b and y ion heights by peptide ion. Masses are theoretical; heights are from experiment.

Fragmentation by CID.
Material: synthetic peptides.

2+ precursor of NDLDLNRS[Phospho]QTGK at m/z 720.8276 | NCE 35
BEGIN PEAKS
[230.077,2.0%] b2;
[305.182,3.0%] y3;
[343.161,5.0%] b3;
[378.674,2.0%] y6^2+;
[433.241,3.0%] y4;
[458.188,10.0%] b4;
[492.237,8.0%] y8^2+;
[549.751,5.0%] y9^2+;
[571.272,3.0%] b5;
[600.239,1.0%] y5;
[606.293,37.0%] y10^2+;
[619.264,2.0%] b10^2+;
[647.775,2.0%] b11^2+;
[663.806,100.0%] y11^2+;
[685.315,11.0%] b6;
[756.340,2.0%] y6;
[841.416,6.0%] b7;
[870.383,2.0%] y7;
[983.467,9.0%] y8;
[1008.415,2.0%] b8;
[1098.494,3.0%] y9;
[1237.521,1.0%] b10;
[1294.542,1.0%] b11
END PEAKS

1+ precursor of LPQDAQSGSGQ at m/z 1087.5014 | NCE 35
BEGIN PEAKS
[339.203,3.0%] b3;
[348.151,3.0%] y4;
[435.183,15.0%] y5;
[454.230,15.0%] b4;
[525.267,25.0%] b5;
[563.242,30.0%] y6;
[634.279,36.0%] y7;
[653.325,100.0%] b6;
[740.357,42.0%] b7;
[749.306,9.0%] y8;
[797.379,22.0%] b8;
[877.365,32.0%] y9;
[884.411,39.0%] b9;
[941.432,72.0%] b10;
[974.417,72.0%] y10
END PEAKS

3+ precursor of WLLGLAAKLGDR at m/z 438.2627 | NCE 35
BEGIN PEAKS
[175.119,2.0%] y1;
[300.171,10.0%] b2;
[347.167,2.0%] y3;
[365.714,1.0%] y7^2+;
[413.255,2.0%] b3;
[450.767,15.0%] y9^2+;
[460.251,2.0%] y4;
[507.309,100.0%] y10^2+;
[563.851,13.0%] y11^2+;
[569.835,1.0%] b11^2+;
[583.360,2.0%] b5
END PEAKS

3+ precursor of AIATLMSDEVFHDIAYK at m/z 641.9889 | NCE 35
BEGIN PEAKS
[185.128,1.0%] b2;
[357.213,2.0%] b4;
[470.297,3.0%] b5;
[561.285,1.0%] y9^2+;
[601.338,1.0%] b6;
[618.798,2.0%] y10^2+;
[662.314,6.0%] y11^2+;
[727.835,21.0%] y12^2+;
[784.377,10.0%] y13^2+;
[834.901,19.0%] y14^2+;
[870.419,100.0%] y15^2+;
[889.427,1.0%] b16^2+
END PEAKS

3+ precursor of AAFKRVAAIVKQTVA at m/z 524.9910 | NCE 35
BEGIN PEAKS
[189.123,3.4%] y2;
[323.200,6.9%] y6^2+;
[337.211,6.9%] b6^2+;
[372.729,13.8%] b7^2+;
[379.742,6.9%] y7^2+;
[408.248,10.3%] b8^2+;
[450.779,31.0%] y9^2+;
[464.790,31.0%] b9^2+;
[500.314,20.7%] y10^2+;
[514.324,31.0%] b10^2+;
[546.325,13.8%] y5;
[578.364,65.5%] y11^2+;
[642.401,69.0%] b12^2+;
[645.393,24.2%] y6;
[673.414,10.3%] b6;
[692.925,58.6%] b13^2+;
[715.946,34.5%] y13^2+;
[742.459,100.0%] b14^2+;
[744.452,10.3%] b7;
[751.464,10.3%] y14^2+;
[758.477,10.3%] y7;
[815.489,6.9%] b8;
[829.514,10.3%] y8;
[928.573,6.9%] b9;
[1027.641,10.3%] b10
END PEAKS

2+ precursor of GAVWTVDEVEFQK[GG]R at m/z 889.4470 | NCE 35
BEGIN PEAKS
[414.214,10.0%] b4;
[417.257,23.0%] y2;
[515.261,10.0%] b5;
[525.272,3.0%] y7^2+;
[545.315,38.0%] y3;
[582.786,2.0%] y8^2+;
[614.330,10.0%] b6;
[632.320,4.0%] y9^2+;
[682.844,14.0%] y10^2+;
[692.384,80.0%] y4;
[729.357,8.0%] b7;
[775.884,30.0%] y11^2+;
[802.391,1.0%] b13^2+;
[821.426,100.0%] y5;
[825.418,20.0%] y12^2+;
[858.399,11.0%] b8;
[860.936,6.0%] y13^2+;
[920.495,46.0%] y6;
[957.468,13.0%] b9;
[1049.537,40.0%] y7;
[1086.510,10.0%] b10;
[1164.564,93.0%] y8;
[1233.579,6.0%] b11;
[1263.633,41.0%] y9;
[1361.637,5.0%] b12;
[1364.680,37.0%] y10;
[1550.760,5.0%] y11;
[1603.775,8.0%] b13
END PEAKS

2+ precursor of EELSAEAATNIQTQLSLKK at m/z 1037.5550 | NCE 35
BEGIN PEAKS
[372.177,5.9%] b3;
[388.292,3.9%] y3;
[459.209,3.9%] b4;
[475.324,15.7%] y4;
[530.246,3.9%] b5;
[588.408,9.8%] y5;
[637.377,2.0%] y11^2+;
[659.288,5.9%] b6;
[672.896,3.9%] y12^2+;
[708.414,7.8%] y13^2+;
[716.466,9.8%] y6;
[730.325,9.8%] b7;
[772.936,11.8%] y14^2+;
[801.362,7.8%] b8;
[808.454,15.7%] y15^2+;
[817.514,33.3%] y7;
[851.970,35.3%] y16^2+;
[902.410,11.8%] b9;
[908.512,31.4%] y17^2+;
[945.573,49.0%] y8;
[964.502,9.8%] b18^2+;
[973.034,47.1%] y18^2+;
[1016.453,19.6%] b10;
[1058.657,29.4%] y9;
[1129.537,17.7%] b11;
[1172.700,56.9%] y10;
[1257.596,7.8%] b12;
[1273.747,100.0%] y11;
[1344.785,84.3%] y12;
[1415.822,76.5%] y13;
[1486.702,3.9%] b14;
[1544.864,33.3%] y14;
[1599.786,7.8%] b15;
[1615.901,13.7%] y15;
[1686.818,2.0%] b16;
[1702.933,5.9%] y16;
[1799.902,2.0%] b17
END PEAKS

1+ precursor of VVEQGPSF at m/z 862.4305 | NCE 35
BEGIN PEAKS
[253.118,1.0%] y2;
[328.187,4.0%] b3;
[350.171,29.0%] y3;
[407.193,44.0%] y4;
[456.245,19.0%] b4;
[513.267,72.0%] b5;
[535.251,100.0%] y5;
[610.320,17.0%] b6;
[664.294,79.0%] y6;
[697.352,38.0%] b7;
[763.362,7.0%] y7
END PEAKS

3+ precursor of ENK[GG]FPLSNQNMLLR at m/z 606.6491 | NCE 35
BEGIN PEAKS
[175.119,4.0%] y1;
[201.147,2.0%] y3^2+;
[244.093,3.0%] b2;
[288.203,14.0%] y2;
[323.689,2.0%] y5^2+;
[387.718,8.0%] y6^2+;
[401.287,29.0%] y3;
[422.222,5.0%] b6^2+;
[444.740,27.0%] y7^2+;
[465.738,6.0%] b7^2+;
[486.231,10.0%] b3;
[488.256,50.0%] y8^2+;
[522.759,6.0%] b8^2+;
[532.328,23.0%] y4;
[544.798,9.0%] y9^2+;
[586.788,7.0%] b9^2+;
[593.324,100.0%] y10^2+;
[633.299,6.0%] b4;
[643.810,9.0%] b10^2+;
[646.370,44.0%] y5;
[666.858,31.0%] y11^2+;
[709.330,6.0%] b11^2+;
[730.352,6.0%] b5;
[765.872,7.0%] b12^2+;
[774.429,19.0%] y6;
[787.927,24.0%] y12^2+;
[822.414,7.0%] b13^2+;
[843.436,6.0%] b6;
[844.949,5.0%] y13^2+;
[888.472,14.0%] y7;
[930.468,5.0%] b7;
[975.504,25.0%] y8;
[1088.588,2.0%] y9
END PEAKS

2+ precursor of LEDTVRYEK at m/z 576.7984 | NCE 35
BEGIN PEAKS
[243.134,28.0%] b2;
[276.155,2.0%] y2;
[298.164,1.0%] y4^2+;
[358.161,22.0%] b3;
[398.222,22.0%] y6^2+;
[439.219,13.0%] y3;
[455.735,100.0%] y7^2+;
[459.209,6.0%] b4;
[503.746,3.0%] b8^2+;
[520.256,48.0%] y8^2+;
[558.277,17.0%] b5;
[595.320,26.0%] y4;
[694.388,22.0%] y5;
[714.378,17.0%] b6;
[795.436,54.0%] y6;
[877.441,15.0%] b7;
[910.463,97.0%] y7;
[1006.484,74.0%] b8;
[1039.505,12.0%] y8
END PEAKS

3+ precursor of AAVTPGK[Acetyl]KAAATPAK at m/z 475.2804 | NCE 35
BEGIN PEAKS
[143.081,3.0%] b2;
[147.113,1.0%] y1;
[242.150,9.0%] b3;
[244.147,2.0%] y5^2+;
[279.666,3.0%] y6^2+;
[315.203,7.0%] y3;
[334.192,1.0%] b7^2+;
[343.198,26.0%] b4;
[398.240,10.0%] b8^2+;
[416.250,11.0%] y4;
[433.758,49.0%] b9^2+;
[440.250,3.0%] b5;
[469.277,28.0%] b10^2+;
[487.287,24.0%] y5;
[492.795,2.0%] y10^2+;
[497.272,1.0%] b6;
[504.795,15.0%] b11^2+;
[541.322,100.0%] y11^2+;
[555.319,9.0%] b12^2+;
[558.325,27.0%] y6;
[591.846,68.0%] y12^2+;
[629.362,6.0%] y7;
[639.364,3.0%] b14^2+;
[641.380,44.0%] y13^2+;
[667.377,1.0%] b7;
[676.898,2.0%] y14^2+;
[795.472,2.0%] b8;
[866.509,3.0%] b9
END PEAKS